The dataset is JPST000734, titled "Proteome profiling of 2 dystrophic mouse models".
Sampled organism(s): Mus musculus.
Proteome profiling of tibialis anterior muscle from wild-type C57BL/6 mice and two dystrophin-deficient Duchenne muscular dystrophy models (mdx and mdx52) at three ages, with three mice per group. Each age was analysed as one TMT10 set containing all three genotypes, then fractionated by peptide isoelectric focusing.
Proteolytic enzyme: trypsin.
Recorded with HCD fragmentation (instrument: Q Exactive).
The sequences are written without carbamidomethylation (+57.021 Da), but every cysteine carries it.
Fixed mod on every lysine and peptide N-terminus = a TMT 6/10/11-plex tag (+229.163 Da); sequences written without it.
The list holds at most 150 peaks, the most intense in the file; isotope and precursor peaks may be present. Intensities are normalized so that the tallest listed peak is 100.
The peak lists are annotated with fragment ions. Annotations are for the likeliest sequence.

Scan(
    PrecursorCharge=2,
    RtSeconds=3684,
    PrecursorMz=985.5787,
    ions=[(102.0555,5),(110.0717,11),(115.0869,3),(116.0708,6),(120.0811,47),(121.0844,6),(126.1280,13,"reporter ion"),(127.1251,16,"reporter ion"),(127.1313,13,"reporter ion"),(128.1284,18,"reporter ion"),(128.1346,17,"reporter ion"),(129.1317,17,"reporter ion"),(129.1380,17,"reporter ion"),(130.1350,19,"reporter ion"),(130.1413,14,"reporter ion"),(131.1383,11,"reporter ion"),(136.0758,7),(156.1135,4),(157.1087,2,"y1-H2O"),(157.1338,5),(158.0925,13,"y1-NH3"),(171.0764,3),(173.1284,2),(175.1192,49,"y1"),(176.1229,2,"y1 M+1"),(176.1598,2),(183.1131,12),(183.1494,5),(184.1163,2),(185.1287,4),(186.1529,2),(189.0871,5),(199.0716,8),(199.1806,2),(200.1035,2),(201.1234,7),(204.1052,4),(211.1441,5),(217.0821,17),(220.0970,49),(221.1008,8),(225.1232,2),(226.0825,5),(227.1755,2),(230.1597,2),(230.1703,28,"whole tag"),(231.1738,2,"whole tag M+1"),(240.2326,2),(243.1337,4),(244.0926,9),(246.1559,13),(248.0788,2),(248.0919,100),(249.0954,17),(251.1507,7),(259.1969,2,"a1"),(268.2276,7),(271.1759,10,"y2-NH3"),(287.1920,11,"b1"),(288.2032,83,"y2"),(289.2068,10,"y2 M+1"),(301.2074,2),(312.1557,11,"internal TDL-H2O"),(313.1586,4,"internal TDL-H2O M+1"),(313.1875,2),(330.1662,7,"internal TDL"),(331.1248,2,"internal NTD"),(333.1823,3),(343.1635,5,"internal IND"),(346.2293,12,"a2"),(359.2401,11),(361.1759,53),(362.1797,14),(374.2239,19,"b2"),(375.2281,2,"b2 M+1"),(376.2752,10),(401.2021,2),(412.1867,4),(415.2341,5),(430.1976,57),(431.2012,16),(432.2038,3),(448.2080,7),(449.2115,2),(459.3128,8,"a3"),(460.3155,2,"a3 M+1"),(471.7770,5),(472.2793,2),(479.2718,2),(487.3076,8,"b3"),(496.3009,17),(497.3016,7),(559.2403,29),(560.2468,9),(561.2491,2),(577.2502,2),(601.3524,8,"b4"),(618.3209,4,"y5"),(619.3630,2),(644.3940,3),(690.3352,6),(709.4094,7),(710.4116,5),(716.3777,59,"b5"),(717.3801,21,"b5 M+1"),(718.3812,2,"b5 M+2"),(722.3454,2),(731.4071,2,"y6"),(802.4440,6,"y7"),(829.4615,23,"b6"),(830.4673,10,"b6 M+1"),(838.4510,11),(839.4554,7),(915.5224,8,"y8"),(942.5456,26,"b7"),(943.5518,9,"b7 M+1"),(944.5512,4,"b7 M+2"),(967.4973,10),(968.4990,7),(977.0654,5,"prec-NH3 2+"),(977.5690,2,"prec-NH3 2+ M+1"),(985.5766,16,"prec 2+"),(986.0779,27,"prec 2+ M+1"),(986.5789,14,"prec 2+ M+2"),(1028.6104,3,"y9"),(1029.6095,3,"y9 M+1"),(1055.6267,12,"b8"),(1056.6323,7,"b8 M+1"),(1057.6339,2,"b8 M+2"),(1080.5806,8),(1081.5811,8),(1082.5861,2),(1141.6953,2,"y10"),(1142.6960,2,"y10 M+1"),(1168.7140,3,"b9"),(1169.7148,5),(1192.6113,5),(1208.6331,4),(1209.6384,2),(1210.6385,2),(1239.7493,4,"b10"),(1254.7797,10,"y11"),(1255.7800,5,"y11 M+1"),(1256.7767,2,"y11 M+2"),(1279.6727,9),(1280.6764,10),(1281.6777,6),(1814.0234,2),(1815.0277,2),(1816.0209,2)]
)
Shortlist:
1. GSINDIILIALNTDLR - 99%
Modifications: only the fixed ones
Mass error: +0.9 ppm
Species: Mus musculus
Order not shown by the fragments: N12-D14